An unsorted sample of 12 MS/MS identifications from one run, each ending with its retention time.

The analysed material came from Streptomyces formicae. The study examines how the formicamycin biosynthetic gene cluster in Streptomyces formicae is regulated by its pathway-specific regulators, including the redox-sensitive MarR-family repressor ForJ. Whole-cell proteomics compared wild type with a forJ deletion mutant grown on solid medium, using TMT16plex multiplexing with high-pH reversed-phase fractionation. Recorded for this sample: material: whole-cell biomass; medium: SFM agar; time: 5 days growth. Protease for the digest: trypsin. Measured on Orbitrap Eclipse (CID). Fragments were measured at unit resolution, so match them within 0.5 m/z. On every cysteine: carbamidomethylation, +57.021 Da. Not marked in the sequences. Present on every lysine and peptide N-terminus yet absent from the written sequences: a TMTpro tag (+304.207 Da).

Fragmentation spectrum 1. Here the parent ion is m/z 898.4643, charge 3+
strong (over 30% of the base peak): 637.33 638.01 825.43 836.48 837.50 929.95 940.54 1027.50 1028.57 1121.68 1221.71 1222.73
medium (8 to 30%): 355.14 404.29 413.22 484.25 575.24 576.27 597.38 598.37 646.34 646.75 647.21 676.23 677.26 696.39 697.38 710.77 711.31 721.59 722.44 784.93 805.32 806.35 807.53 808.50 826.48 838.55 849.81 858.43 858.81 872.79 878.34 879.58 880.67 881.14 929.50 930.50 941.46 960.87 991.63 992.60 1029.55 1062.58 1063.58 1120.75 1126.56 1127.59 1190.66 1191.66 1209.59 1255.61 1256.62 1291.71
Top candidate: VLGFDPEQTFEVSDEVLAHTR (confidence 99%)
Identified fragments: y3 (413.22); y4 (484.25); y5 (597.38); y6 (696.39); y7 (825.43); y8 (940.54); y9 (1027.50); y10 (1126.56); y11 (1255.61); y15++ (881.14); y16++ (929.95); b1 (404.29); b4 (721.59); b5 (836.48); b7 (1062.58); b8 (1190.66); b9 (1291.71); b19++ (1209.59); y14-H2O++ or y7-H2O (807.53); y5 13C (598.37); y7 13C (826.48); b5 13C (837.50); y8 13C (941.46); b7 13C (1063.58); y10 13C (1127.59); b8 13C (1191.66)
RT: 89.4 min

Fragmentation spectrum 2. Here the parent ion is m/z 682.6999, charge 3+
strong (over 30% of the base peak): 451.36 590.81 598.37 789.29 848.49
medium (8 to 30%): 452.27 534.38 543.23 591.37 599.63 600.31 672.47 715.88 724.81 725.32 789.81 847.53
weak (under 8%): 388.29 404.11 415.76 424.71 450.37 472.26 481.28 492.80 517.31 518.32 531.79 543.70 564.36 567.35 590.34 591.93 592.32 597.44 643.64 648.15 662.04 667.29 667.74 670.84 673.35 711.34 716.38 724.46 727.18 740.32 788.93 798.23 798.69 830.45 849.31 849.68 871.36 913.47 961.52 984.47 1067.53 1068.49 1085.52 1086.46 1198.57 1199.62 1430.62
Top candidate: FDCSGLTLYSFK (confidence 99%)
Identified fragments: y1 (451.36); y2 (598.37); y4 (848.49); y4++ (424.71); y5 (961.52); y5++ (481.28); y6++ (531.79); b2 (567.35); b5 (871.36); b6 (984.47); b6++ (492.80); b7 (1085.52); b7++ (543.23); b8 (1198.57); b8++ (599.63); b10++ (724.81); y4-H2O (830.45); y11-H2O++ (788.93); b7-H2O (1067.53); b7-H2O++ (534.38); b8-H2O++ (590.81); b9-H2O++ (672.47); b10-H2O++ (715.88); y4 13C (849.31); b7-H2O 13C (1068.49); b7 13C (1086.46); b8 13C (1199.62)
RT: 91.0 min

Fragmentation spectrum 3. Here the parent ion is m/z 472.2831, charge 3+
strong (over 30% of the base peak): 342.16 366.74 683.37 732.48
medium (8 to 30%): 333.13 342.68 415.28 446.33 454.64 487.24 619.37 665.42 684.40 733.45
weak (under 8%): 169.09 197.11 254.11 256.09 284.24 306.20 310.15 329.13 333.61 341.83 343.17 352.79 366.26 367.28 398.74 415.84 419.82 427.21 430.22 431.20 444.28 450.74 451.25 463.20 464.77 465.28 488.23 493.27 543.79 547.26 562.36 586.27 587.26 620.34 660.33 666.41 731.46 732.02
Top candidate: SAVGLPVGTPGR (confidence 99%)
Identified fragments: y3 (329.13); y4 (430.22); y5 (487.24); y6 (586.27); y7 (683.37); y7++ (342.16); b2 (463.20); b4 (619.37); b5 (732.48); b5++ (366.74); b6++ (415.28); b7++ (464.77); b8++ (493.27); b9++ (543.79); y7-H2O++ (333.13); y4 13C (431.20); y5 13C (488.23); y6 13C (587.26); b4 13C (620.34); y7 13C (684.40); b5 13C (733.45)
RT: 61.6 min

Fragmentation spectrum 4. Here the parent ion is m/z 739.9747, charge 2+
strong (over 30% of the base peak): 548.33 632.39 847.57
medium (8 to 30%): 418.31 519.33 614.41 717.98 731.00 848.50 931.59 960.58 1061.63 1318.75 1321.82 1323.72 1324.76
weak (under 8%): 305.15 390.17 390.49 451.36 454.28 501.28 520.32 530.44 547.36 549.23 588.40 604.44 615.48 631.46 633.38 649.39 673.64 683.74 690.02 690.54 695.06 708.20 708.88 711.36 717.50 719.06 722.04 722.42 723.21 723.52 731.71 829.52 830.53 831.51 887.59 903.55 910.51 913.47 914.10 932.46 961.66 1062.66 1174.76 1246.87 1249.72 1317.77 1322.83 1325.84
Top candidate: LTLPTTPK (confidence 99%)
Identified fragments: y1 (451.36); y2 (548.33); y3 (649.39); y5 (847.57); y6 (960.58); y7 (1061.63); b1 (418.31); b2 (519.33); b3 (632.39); b5 (830.53); b6 (931.59); y3-H2O (631.46); y5-H2O (829.52); b2-H2O (501.28); b3-H2O (614.41); b6-H2O (913.47); a1 (390.17); a3 (604.44); prec-H2O++ (731.00); b2 13C (520.32); y2 13C (549.23); b3-H2O 13C (615.48); b3 13C (633.38); b5 13C (831.51); y5 13C (848.50); b6 13C (932.46); y6 13C (961.66); y7 13C (1062.66)
RT: 69.8 min

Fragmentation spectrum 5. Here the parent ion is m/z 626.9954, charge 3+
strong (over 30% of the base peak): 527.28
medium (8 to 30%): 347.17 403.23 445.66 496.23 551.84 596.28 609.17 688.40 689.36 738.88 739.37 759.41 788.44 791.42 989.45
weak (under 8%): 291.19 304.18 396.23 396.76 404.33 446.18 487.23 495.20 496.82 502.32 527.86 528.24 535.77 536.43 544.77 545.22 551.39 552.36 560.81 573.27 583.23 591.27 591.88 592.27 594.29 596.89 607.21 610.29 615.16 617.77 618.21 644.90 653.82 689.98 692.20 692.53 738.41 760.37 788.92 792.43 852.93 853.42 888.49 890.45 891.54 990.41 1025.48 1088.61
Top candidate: GSDGAVVTEADAVVER (confidence 99%)
Identified fragments: y2 (304.18); y3 (403.23); y4 (502.32); y5 (573.27); y6 (688.40); y7 (759.41); y8 (888.49); y9 (989.45); y10 (1088.61); y10++ (544.77); y11++ (594.29); b6 (791.42); b7 (890.45); b8++ (496.23); b9++ (560.81); b10++ (596.28); b11++ (653.82); b12++ (689.36); b13++ (738.88); b14++ (788.44); b15++ (852.93); b9-H2O++ (551.84); y3 13C (404.33); y7 13C (760.37); b6 13C (792.43); b7 13C (891.54); y9 13C (990.41)
RT: 63.9 min

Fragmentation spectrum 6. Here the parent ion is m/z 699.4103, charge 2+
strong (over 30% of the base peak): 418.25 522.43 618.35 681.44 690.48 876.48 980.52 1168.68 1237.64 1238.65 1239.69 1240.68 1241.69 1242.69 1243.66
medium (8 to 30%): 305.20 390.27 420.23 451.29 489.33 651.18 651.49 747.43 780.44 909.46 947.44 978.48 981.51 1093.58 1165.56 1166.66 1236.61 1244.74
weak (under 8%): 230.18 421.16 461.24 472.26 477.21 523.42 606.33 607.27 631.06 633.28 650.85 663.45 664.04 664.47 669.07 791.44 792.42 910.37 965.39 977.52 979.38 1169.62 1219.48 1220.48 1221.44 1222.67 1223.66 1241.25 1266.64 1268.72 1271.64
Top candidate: LAEEEAK (confidence 99%)
Identified fragments: y1 (451.29); y2 (522.43); y3 (651.49); y4 (780.44); y5 (909.46); y6 (980.52); b1 (418.25); b2 (489.33); b3 (618.35); b4 (747.43); b5 (876.48); b6 (947.44); b2-NH3 (472.26); a1 (390.27); a2 (461.24); prec-H2O++ (690.48); y2 13C (523.42); y5 13C (910.37); y6 13C (981.51)
RT: 50.2 min

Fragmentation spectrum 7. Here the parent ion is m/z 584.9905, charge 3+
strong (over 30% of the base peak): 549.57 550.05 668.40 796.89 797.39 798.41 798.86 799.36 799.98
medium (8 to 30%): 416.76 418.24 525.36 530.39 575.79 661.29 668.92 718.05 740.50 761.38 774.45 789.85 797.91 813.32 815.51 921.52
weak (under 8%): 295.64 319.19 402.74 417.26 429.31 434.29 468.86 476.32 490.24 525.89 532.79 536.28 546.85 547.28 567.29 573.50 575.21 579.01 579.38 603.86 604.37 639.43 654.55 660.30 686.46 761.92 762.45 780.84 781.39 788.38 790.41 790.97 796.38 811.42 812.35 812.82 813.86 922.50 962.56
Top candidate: ERLEFLNEVSGR (confidence 99%)
Identified fragments: y3 (319.19); y4 (418.24); y5 (547.28); y6 (661.29); y7 (774.45); y8 (921.52); y9++ (525.89); b1 (434.29); b4++ (416.76); b6++ (546.85); b7++ (603.86); b8++ (668.40); b9++ (718.05); b10++ (761.38); b11++ (789.85); y5-NH3 (530.39); b3-NH3 (686.46); b4-NH3 (815.51); b5-NH3 (962.56); y8 13C (922.50)
RT: 70.4 min

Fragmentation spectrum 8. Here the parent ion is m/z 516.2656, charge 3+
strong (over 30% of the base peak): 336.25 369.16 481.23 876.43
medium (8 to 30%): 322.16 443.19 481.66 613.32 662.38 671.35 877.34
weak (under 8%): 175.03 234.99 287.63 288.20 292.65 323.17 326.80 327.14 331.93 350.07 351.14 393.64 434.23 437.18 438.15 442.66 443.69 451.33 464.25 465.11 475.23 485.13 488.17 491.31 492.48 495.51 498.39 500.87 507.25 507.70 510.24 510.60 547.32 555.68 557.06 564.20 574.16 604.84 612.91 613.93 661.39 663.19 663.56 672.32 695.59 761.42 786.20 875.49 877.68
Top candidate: ELDVDPHDFR (confidence 99%)
Identified fragments: y2 (322.16); y3 (437.18); y4 (574.16); y4++ (287.63); y5 (671.35); y5++ (336.25); y6 (786.20); y6++ (393.64); y7++ (443.19); y8++ (500.87); b1 (434.23); b2 (547.32); b3 (662.38); b4 (761.42); b5 (876.43); b7++ (555.68); b8++ (613.32); y3 13C (438.15); b3 13C (663.19); y5 13C (672.32); b5 13C (877.34)
RT: 61.3 min

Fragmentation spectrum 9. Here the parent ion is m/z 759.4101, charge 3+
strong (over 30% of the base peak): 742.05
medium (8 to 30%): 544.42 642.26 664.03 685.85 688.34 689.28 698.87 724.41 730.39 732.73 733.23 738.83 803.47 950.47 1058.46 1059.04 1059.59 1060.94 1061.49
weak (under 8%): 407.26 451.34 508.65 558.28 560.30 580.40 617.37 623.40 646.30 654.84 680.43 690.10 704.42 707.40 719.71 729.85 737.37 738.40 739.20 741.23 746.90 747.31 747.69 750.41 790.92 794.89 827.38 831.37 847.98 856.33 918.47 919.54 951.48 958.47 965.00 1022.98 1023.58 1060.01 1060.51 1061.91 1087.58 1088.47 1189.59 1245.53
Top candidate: AALGITAEGTHFDTILEGR (confidence 99%)
Identified fragments: y6 (688.34); y8 (950.47); y9 (1087.58); y9++ (544.42); y11 (1245.53); y11++ (623.40); b3 (560.30); b4 (617.37); b5 (730.39); b10 (1189.59); b11++ (664.03); b12++ (737.37); b13++ (794.89); b16++ (958.47); b17++ (1022.98); y7 or a6 (803.47); y8 13C (951.48)
RT: 81.6 min

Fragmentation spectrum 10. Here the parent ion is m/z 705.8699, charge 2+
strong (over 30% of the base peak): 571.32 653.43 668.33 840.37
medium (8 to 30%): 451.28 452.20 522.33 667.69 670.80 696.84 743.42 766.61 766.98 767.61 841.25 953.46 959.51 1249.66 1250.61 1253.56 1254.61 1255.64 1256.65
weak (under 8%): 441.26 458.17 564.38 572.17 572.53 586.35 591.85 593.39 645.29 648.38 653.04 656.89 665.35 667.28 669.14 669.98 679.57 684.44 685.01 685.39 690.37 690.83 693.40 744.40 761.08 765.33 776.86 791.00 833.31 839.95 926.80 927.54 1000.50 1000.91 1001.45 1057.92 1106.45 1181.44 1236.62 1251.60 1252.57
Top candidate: FTDGDLPWR (confidence 95%)
Identified fragments: y3 (458.17); y4 (571.32); y6 (743.42); y8 (959.51); b3 (668.33); b5 (840.37); b6 (953.46); b8 (1236.62); y3-NH3 (441.26); prec-H2O++ (696.84); y4 13C (572.17); b3 13C (669.14); y6 13C (744.40); b5 13C (841.25)
RT: 78.6 min

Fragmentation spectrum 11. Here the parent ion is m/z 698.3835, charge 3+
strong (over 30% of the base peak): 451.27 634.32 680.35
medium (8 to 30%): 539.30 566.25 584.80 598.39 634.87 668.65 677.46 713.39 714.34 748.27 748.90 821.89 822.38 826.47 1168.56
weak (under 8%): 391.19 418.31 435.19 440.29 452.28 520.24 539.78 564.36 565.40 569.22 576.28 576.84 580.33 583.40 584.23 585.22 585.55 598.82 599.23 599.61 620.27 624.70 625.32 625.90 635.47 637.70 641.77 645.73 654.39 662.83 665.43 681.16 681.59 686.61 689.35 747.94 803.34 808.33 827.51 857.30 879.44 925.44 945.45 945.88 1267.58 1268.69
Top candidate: LAGFWCEVLDFK (confidence 99%)
Identified fragments: y1 (451.27); y2 (598.39); y3 (713.39); y4 (826.47); b1 (418.31); b5 (879.44); b6++ (520.24); b7 (1168.56); b7++ (584.80); b8 (1267.58); b8++ (634.32); b10++ (748.27); b11++ (821.89); y2-H2O (580.33); a4 (665.43); y1 13C (452.28); y3 13C (714.34); y4 13C (827.51)
RT: 110.5 min

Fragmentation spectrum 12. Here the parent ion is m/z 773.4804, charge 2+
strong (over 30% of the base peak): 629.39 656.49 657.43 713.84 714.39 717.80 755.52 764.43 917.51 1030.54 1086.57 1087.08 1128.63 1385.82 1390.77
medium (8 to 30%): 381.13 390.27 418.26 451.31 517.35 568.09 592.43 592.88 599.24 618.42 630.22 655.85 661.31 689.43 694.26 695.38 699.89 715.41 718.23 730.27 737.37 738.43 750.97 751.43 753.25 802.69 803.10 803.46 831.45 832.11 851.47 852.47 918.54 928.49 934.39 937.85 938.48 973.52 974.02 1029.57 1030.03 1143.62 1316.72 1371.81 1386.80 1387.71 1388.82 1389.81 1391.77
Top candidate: IVTALDLLVER (confidence 99%)
Identified fragments: y5 (629.39); y8 (928.49); y9 (1029.57); y10 (1128.63); b1 (418.26); b2 (517.35); b3 (618.42); b4 (689.43); b6 (917.51); b7 (1030.54); b8 (1143.62); b10 (1371.81); a1 (390.27); prec-H2O++ (764.43); y5 13C (630.22); b6 13C (918.54)
RT: 106.7 min